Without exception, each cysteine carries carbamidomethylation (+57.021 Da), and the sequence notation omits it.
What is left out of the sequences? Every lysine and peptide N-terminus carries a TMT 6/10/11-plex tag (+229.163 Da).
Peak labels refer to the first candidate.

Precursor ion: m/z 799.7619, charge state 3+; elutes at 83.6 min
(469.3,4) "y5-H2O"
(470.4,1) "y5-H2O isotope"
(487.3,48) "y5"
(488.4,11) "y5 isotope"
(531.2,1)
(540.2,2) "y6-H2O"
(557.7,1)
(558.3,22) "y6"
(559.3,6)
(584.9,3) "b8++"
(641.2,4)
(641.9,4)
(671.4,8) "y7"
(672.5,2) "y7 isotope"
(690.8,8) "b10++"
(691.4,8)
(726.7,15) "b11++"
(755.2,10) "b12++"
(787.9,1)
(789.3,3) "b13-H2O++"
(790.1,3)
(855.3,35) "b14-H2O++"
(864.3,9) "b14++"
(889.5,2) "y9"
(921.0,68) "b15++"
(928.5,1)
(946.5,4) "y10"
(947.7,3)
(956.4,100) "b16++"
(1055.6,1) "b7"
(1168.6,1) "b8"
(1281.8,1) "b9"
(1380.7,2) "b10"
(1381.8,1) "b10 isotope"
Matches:
1. YADTLFDILVAGSMLAPGGTR - 0.90
Theoretical neutral mass: 2396.2613 Da | Precursor mass error: +1.1 ppm | Share of listed intensity explained: 91% | Observed mass: 2396.264 Da | Stretches of unproven order: Y1-D7, S13-M14, P17-R21

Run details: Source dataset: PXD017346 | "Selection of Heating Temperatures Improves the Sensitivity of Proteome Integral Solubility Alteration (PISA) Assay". The sample was sourced from Homo sapiens. Recorded for this sample: material: cell line lysate. Enzyme: trypsin. Note that the data were acquired on Orbitrap Fusion with CID fragmentation. Fragment masses are of low resolution, good to about 0.5 m/z.